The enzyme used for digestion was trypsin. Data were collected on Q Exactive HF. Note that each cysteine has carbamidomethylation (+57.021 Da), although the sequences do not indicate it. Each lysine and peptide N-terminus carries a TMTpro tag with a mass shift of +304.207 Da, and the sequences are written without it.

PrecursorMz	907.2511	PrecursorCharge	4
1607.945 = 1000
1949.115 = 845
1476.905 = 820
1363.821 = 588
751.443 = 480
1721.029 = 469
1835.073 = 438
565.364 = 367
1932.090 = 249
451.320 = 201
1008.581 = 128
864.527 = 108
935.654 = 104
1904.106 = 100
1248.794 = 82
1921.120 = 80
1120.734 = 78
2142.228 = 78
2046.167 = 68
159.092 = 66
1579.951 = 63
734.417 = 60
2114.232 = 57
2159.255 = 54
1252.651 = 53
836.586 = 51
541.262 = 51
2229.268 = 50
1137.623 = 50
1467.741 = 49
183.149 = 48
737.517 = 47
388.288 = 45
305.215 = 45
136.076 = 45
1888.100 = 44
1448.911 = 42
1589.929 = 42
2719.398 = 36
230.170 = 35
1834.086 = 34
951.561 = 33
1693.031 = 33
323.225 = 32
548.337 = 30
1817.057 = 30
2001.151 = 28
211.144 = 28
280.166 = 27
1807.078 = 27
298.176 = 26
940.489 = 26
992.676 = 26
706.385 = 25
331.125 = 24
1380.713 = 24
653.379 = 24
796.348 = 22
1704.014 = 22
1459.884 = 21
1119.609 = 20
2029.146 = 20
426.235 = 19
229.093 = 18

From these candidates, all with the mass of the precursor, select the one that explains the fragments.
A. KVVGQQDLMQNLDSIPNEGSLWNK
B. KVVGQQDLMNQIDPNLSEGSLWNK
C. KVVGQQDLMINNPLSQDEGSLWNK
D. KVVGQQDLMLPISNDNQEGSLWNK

Pick C, KVVGQQDLMINNPLSQDEGSLWNK.

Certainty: 0.99
Peak identities: 451.320: y1, 565.364: y2, 751.443: y3, 864.527: y4, 951.561: y5, 1008.581: y6, 1137.623: y7, 1252.651: y8, 1380.713: y9, 1467.741: y10, 737.517: b1, 836.586: b2, 935.654: b3, 992.676: b4, 1120.734: b5, 1248.794: b6, 1363.821: b7, 1476.905: b8, 1607.945: b9, 1721.029: b10, 1835.073: b11, 1949.115: b12, 2046.167: b13, 2159.255: b14, 548.337: y2-NH3, 734.417: y3-NH3, 1119.609: y7-H2O, 1459.884: b8-NH3, 1589.929: b9-H2O, 1704.014: b10-NH3, 1817.057: b11-H2O, 1932.090: b12-NH3, 2029.146: b13-NH3, 2142.228: b14-NH3, 2229.268: b15-NH3, 1448.911: a8, 1579.951: a9, 1693.031: a10, 1807.078: a11, 1921.120: a12, 183.149: internal-PL-CO, 211.144: internal-PL, 229.093: internal-NN, 280.166: internal-PLS-H2O, 298.176: internal-PLS, 331.125: internal-SQD, 426.235: internal-PLSQ, 541.262: internal-PLSQD, 159.092: immonium W, 305.215: whole tag